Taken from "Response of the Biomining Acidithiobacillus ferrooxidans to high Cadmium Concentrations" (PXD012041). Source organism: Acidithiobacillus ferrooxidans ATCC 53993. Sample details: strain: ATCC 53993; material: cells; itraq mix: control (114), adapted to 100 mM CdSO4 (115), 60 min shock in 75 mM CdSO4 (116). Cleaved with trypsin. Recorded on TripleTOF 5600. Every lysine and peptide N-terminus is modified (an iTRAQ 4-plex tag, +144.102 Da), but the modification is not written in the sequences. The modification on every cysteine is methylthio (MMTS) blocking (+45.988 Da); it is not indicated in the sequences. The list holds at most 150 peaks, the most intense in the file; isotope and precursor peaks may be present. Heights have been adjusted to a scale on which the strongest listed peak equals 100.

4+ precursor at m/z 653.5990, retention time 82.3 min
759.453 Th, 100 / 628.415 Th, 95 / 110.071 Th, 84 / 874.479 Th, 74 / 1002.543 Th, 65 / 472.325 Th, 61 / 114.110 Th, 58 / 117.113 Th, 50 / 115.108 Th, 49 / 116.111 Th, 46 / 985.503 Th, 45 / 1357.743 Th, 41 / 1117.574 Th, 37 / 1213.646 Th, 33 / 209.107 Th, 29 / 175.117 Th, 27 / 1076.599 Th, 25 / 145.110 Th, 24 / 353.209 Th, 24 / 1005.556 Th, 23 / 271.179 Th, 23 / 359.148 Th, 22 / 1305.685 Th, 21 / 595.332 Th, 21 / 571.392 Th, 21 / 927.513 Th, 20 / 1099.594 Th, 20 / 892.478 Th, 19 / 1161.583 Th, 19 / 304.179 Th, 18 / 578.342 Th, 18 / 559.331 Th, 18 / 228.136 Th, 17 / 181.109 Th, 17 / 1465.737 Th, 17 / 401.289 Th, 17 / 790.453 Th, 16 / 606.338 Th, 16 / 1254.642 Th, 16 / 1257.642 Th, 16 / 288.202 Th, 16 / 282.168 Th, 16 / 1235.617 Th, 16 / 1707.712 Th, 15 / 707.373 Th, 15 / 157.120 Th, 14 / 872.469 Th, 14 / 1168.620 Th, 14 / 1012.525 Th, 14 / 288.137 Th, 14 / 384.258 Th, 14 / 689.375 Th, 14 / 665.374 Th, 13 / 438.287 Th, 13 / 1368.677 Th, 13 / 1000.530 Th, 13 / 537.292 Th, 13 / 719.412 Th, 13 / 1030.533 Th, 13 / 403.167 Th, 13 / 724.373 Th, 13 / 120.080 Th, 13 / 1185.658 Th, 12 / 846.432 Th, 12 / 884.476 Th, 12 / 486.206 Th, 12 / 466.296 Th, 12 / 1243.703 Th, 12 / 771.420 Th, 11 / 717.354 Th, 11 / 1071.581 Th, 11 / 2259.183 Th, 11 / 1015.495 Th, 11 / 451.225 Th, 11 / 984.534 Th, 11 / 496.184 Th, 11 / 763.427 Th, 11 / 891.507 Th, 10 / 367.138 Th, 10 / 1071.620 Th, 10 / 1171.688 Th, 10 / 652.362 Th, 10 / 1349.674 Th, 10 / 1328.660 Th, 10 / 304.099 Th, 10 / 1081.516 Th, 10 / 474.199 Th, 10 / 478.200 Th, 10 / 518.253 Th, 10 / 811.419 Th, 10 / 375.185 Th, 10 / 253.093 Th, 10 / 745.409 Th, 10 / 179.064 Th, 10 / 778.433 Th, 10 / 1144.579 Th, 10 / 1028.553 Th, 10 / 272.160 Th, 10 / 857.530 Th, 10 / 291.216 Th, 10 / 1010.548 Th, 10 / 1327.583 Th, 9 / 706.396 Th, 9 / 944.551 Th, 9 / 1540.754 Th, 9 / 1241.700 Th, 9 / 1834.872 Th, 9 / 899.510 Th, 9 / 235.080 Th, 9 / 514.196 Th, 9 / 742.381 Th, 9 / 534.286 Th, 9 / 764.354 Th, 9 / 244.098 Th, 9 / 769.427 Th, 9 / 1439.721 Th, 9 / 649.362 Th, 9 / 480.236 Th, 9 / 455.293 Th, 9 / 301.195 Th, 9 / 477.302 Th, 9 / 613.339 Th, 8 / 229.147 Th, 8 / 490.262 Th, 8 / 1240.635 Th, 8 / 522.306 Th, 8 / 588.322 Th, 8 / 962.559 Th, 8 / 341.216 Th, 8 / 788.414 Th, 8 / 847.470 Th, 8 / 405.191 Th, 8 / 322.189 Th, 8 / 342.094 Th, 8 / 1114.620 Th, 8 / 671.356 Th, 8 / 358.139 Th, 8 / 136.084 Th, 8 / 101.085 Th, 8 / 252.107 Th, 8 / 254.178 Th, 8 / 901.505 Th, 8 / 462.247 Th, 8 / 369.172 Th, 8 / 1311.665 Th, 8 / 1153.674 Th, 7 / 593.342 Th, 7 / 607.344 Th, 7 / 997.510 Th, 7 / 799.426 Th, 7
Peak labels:
- 110.071: immonium H
- 114.110: tag reporter
- 115.108: tag reporter
- 116.111: tag reporter
- 117.113: tag reporter
- 120.080: immonium F
- 145.110: whole tag
- 175.117: y1
- 228.136: int. GVA
- 252.107: int. NH
- 253.093: int. HD
- 254.178: a1
- 271.179: y2-NH3
- 282.168: b1
- 288.137: int. MGV
- 288.202: y2
- 304.099: int. DMG
- 353.209: b2
- 367.138: int. NHD
- 384.258: y3-NH3
- 401.289: y3
- 403.167: int. DMGV
- 438.287: a3
- 455.293: y4-NH3
- 466.296: b3
- 472.325: y4
- 537.292: b12+++
- 559.331: int. KTAN
- 571.392: y5
- 578.342: int. GFKT
- 595.332: b4
- 606.338: int. EGFK
- 607.344: int. EGFK iso1
- 628.415: y6
- 759.453: y7
- 799.426: b6
- 874.479: y8
- 984.534: y9-H2O
- 985.503: y9-NH3
- 1002.543: y9
- 1071.620: b7
- 1117.574: y10
- 1243.703: b9
- 1254.642: y11
- 1357.743: b10
- 1368.677: y12
- 1439.721: y13
- 1540.754: y14
- 2259.183: y19
Likeliest peptide: HALEGFKTANHDQDMGVAIIR [confident]
PTMs: only the fixed ones; Monoisotopic mass: 2610.3580 Da; Mass error: +3.4 ppm; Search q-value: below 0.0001; From protein: Chaperonin GroEL (groEL, B5EN19); Location: 424-444; Taxon: Acidithiobacillus ferrooxidans; Precursor neutral mass: 2610.367 Da